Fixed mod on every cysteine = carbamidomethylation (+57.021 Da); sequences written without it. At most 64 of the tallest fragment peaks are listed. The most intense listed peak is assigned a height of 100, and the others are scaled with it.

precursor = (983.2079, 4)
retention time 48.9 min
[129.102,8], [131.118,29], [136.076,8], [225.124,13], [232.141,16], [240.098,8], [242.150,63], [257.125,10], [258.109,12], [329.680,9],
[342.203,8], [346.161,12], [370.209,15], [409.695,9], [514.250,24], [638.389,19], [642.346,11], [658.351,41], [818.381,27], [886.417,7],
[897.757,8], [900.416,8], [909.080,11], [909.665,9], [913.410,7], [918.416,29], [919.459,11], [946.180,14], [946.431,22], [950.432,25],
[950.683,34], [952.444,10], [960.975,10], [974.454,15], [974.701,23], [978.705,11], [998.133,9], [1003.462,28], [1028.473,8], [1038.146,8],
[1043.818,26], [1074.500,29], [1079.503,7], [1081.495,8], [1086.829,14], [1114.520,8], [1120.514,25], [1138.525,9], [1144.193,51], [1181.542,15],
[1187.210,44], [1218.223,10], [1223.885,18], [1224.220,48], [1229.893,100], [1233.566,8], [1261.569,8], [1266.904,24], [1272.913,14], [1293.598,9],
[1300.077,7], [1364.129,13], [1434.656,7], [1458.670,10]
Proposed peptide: LQQEATEHATESEERFRGLEEGQAQAGQCPSLEGR via the M+1 peak (90%)
Molecular formula: C160H254N52O62S
Calculated mass: 3927.8042 Da
Explained intensity: 54%
From protein: EMILIN-1 (EMILIN1, Q9Y6C2)
Position in protein: 692-726
Protein's organism: Homo sapiens
Measured neutral mass: 3928.802 Da (M+1 peak)
Order taken from the database: L1-Q2, T10-E11, S12-E21, G22-A24, G27-Q28, P30-E33, G34-R35
Ion assignments: y2+ (232.141), y6+ (658.351), y6++ (329.680), y7+ (818.381), y7++ (409.695), y9+ (1003.462), y10+ (1074.500), y14+ (1458.670), y24+++ (897.757), y26+++ (974.454), y27+++ (998.133), y28+++ (1043.818), y29+++ (1086.829), y30+++ (1120.514), y31+++ (1144.193), y32+++ (1187.210), y33+++ (1229.893), b2+ (242.150), b3+ (370.209), b24++ (1364.129), b25+++ (952.444), y23-H2O++ (1293.598), b2-NH3+ (225.124), precursor-NH3++++ (978.705), QE-H2O internal (240.098), QQ internal (257.125), QE internal (258.109)

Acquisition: Taxonomy: Homo sapiens. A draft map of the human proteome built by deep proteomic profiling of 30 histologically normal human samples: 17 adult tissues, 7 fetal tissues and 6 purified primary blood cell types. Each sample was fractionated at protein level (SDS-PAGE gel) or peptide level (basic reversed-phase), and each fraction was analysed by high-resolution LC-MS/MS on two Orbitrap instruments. Experimental condition: clinical group: histologically normal; time: fetal; material: gut; extract: basic reversed-phase peptide fractionation; method: basic reversed-phase fractionation, LTQ Orbitrap Elite; fraction: 18. The protease used was trypsin. Fragmentation technique: HCD.